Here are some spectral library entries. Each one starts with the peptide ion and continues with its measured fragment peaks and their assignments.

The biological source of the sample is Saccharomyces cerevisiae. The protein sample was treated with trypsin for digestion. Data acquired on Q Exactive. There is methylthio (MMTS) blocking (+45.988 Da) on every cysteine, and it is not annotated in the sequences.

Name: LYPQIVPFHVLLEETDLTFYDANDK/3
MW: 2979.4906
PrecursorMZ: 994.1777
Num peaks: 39
226.118 999 internal-PQ
227.175 72 internal-LL
249.159 554 a2
329.181 71
339.202 798 internal-PQI
376.181 129 y3
382.183 102 internal-PFH
399.219 70
410.227 362
410.276 94
412.200 74
438.270 374 internal-PQIV
447.216 282 y4
459.761 288
481.253 127 internal-VPFH
516.303 286
562.243 384 y5
594.337 285 internal-PFHVL
707.430 88
725.307 431 y6
806.493 93
809.916 139
872.371 443 y7
965.504 97
973.420 577 y8
1031.589 86
1086.496 253 y9
1181.582 104
1201.519 148 y10
1202.545 103
1203.637 84
1296.627 92
1302.567 322 y11
1431.635 293 y12
1560.678 224 y13
1561.669 271 y13 isotope
1673.748 99 y14
1786.848 89 y15
1787.825 252
Reliability: 0.90